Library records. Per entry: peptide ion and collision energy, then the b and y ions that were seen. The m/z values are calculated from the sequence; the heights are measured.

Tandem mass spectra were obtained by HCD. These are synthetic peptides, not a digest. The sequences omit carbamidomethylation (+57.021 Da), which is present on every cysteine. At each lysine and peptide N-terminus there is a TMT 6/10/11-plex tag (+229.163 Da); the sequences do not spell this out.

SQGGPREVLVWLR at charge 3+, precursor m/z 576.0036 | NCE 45
175.119 (100) "y1"
288.203 (13) "y2"
317.202 (15) "b1"
406.732 (10) "b6^2"
445.261 (17) "b2"
471.254 (14) "b7^2"
474.282 (18) "y3"
502.282 (17) "b3"
520.788 (26) "b8^2"
559.304 (36) "b4"
573.351 (17) "y4"
577.330 (36) "b9^2"
612.864 (18) "y10^2"
626.864 (13) "b10^2"
641.375 (2) "y11^2"
656.357 (2) "b5"
686.435 (19) "y5"
705.404 (2) "y12^2"
719.904 (3) "b11^2"
776.446 (3) "b12^2"
785.503 (13) "y6"
914.546 (14) "y7"
1040.569 (2) "b8"
1153.653 (6) "b9"
1224.721 (6) "y10"

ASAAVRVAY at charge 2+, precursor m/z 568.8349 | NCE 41
182.081 (15) "y1"
253.118 (6) "y2"
301.207 (10) "b1"
388.239 (10) "b2"
393.245 (33) "b6^2"
442.779 (4) "b7^2"
459.276 (31) "b3"
478.298 (4) "b8^2"
508.288 (5) "y4"
530.314 (100) "b4"
607.356 (3) "y5"
629.382 (30) "b5"
678.393 (5) "y6"
749.430 (7) "y7"
836.462 (19) "y8"

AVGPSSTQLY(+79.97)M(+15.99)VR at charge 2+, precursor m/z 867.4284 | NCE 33
175.119 (39) "y1"
274.187 (14) "y2"
301.207 (99) "b1"
400.276 (100) "b2"
457.297 (52) "b3"
639.283 (3) "y10^2"
641.382 (10) "b5"
728.414 (8) "b6"
829.462 (10) "b7"
957.520 (16) "b8"
1006.443 (3) "y7"
1070.604 (9) "b9"
1093.475 (5) "y8"
1180.507 (3) "y9"
1277.560 (5) "y10"
1313.634 (6) "b10"
1334.581 (16) "y11"
1433.649 (9) "y12"

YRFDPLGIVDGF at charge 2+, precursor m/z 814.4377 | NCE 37
166.086 (18) "y1"
223.108 (16) "y2"
338.135 (5) "y3"
393.234 (4) "b1"
437.203 (3) "y4"
511.287 (13) "b6^2"
539.798 (87) "b7^2"
549.335 (6) "b2"
596.340 (53) "b8^2"
645.874 (19) "b9^2"
696.403 (4) "b3"
703.388 (71) "b10^2"
731.898 (10) "b11^2"
811.430 (100) "b4"
817.445 (8) "y8"
908.483 (1) "b5"
1021.567 (6) "b6"
1078.588 (48) "b7"
1191.672 (17) "b8"
1290.741 (3) "b9"
1405.768 (4) "b10"

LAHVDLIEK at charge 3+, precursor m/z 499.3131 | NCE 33
276.179 (21) "b3^2"
325.713 (5) "b4^2"
343.254 (1) "b1"
376.276 (14) "y1"
383.226 (100) "b5^2"
414.291 (12) "b2"
439.768 (20) "b6^2"
496.311 (2) "b7^2"
505.318 (38) "y2"
551.350 (19) "b3"
618.402 (18) "y3"
731.486 (7) "y4"
765.446 (4) "b5"
846.513 (10) "y5"
878.530 (1) "b6"

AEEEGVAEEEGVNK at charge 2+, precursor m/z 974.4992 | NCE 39
301.207 (65) "b1"
376.276 (84) "y1"
430.250 (82) "b2"
490.319 (100) "y2"
559.292 (74) "b3"
589.387 (16) "y3"
646.409 (68) "y4"
688.335 (69) "b4"
745.357 (90) "b5"
775.451 (30) "y5"
844.425 (69) "b6"
904.494 (26) "y6"
915.462 (37) "b7"
1033.536 (17) "y7"
1044.505 (33) "b8"
1104.573 (31) "y8"
1173.547 (18) "b9"
1203.642 (5) "y9"
1260.663 (17) "y10"
1302.590 (16) "b10"
1359.611 (13) "b11"
1389.706 (6) "y11"
1458.680 (6) "b12"
1518.749 (4) "y12"
1572.723 (3) "b13"
1647.791 (3) "y13"

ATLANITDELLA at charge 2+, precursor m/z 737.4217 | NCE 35
203.139 (9) "y2"
301.207 (2) "b1"
402.255 (4) "b2"
515.339 (17) "b3"
586.376 (25) "b4"
700.419 (100) "b5"
813.503 (37) "b6"
914.551 (16) "b7"
1029.578 (19) "b8"
1158.620 (28) "b9"
1271.704 (4) "b10"

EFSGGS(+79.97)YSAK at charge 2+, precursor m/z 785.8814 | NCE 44
359.213 (100) "b1"
376.276 (58) "y1"
447.313 (24) "y2"
506.281 (31) "b2"
534.345 (19) "y3"
593.313 (15) "b3"
650.335 (11) "b4"
697.408 (7) "y4"
707.356 (13) "b5"

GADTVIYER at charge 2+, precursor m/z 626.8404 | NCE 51
175.119 (60) "y1"
287.192 (12) "b1"
304.162 (6) "y2"
358.229 (11) "b2"
467.225 (7) "y3"
473.256 (100) "b3"
574.303 (69) "b4"
580.309 (4) "y4"
673.372 (22) "b5"
679.377 (2) "y5"
780.425 (7) "y6"
786.456 (2) "b6"

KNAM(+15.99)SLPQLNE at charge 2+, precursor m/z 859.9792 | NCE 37
148.060 (3) "y1"
262.103 (21) "y2"
375.187 (8) "y3"
503.791 (100) "b5^2"
560.333 (97) "b6^2"
587.428 (35) "b1"
600.299 (26) "y5"
608.860 (6) "b7^2"
672.889 (26) "b8^2"
701.471 (27) "b2"
772.508 (32) "b3"
786.453 (3) "b10^2"
919.544 (11) "b4"
1006.576 (26) "b5"
1119.660 (18) "b6"
1344.771 (2) "b8"

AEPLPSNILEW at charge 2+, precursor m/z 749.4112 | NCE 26
205.097 (11) "y1"
301.207 (1) "b1"
334.140 (9) "y2"
430.250 (9) "b2"
447.224 (6) "y3"
527.303 (2) "b3"
640.387 (100) "b4"
824.472 (9) "b6"
858.436 (7) "y7"
938.514 (84) "b7"
1051.599 (63) "b8"
1068.572 (1) "y9"
1164.683 (55) "b9"
1293.725 (19) "b10"